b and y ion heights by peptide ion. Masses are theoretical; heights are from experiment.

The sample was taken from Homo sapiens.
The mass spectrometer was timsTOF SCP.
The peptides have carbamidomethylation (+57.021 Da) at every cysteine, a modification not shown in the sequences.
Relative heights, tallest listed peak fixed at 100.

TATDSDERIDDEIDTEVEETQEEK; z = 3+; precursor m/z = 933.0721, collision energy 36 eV
276.155;100.0% (y2)
389.167;64.1% (b4)
405.198;45.8% (y3)
496.233;59.5% (y8²⁺)
533.257;54.9% (y4)
591.226;24.2% (b6)
634.304;30.1% (y5)
668.791;79.7% (y11²⁺)
674.779;90.2% (b12²⁺)
725.333;71.9% (y12²⁺)
731.321;56.2% (b13²⁺)
763.347;77.1% (y6)
788.834;64.1% (b14²⁺)
789.854;61.4% (y13²⁺)
839.358;60.8% (b15²⁺)
876.369;41.8% (b8)
892.389;88.9% (y7)
903.879;45.1% (b16²⁺)
904.881;54.9% (y15²⁺)
953.413;22.2% (b17²⁺)
991.458;69.9% (y8)
1017.935;45.1% (b18²⁺)
1082.456;66.7% (b19²⁺)
1120.500;53.6% (y9)
1132.980;58.2% (b20²⁺)
1161.509;34.0% (y19²⁺)
1219.507;54.2% (b11)
1221.548;48.4% (y10)
1262.538;49.0% (y21²⁺)
1336.575;36.6% (y11)
1348.550;36.6% (b12)

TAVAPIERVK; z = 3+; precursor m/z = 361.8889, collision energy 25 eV
272.160;37.5% (b3)
322.708;40.0% (y5²⁺)
371.235;62.5% (y6²⁺)
402.282;27.1% (y3)
406.753;54.2% (y7²⁺)
531.325;100.0% (y4)
644.409;47.1% (y5)
741.462;62.1% (y6)
812.499;37.9% (y7)
911.567;9.6% (y8)

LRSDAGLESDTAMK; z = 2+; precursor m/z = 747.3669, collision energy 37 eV
270.192;67.9% (b2)
278.153;57.8% (y2)
349.190;49.2% (y3)
357.224;69.0% (b3)
450.238;92.0% (y4)
472.251;35.8% (b4)
543.289;21.4% (b5)
565.265;52.4% (y5)
600.310;63.6% (b6)
652.297;100.0% (y6)
713.394;31.5% (b7)
781.340;27.8% (y7)
842.437;31.0% (b8)
929.469;26.2% (b9)
951.445;47.6% (y9)
1022.482;35.3% (y10)
1044.496;63.1% (b10)
1137.509;12.3% (y11)
1145.543;74.9% (b11)
1216.580;35.3% (b12)
1224.541;23.0% (y12)
1347.621;31.0% (b13)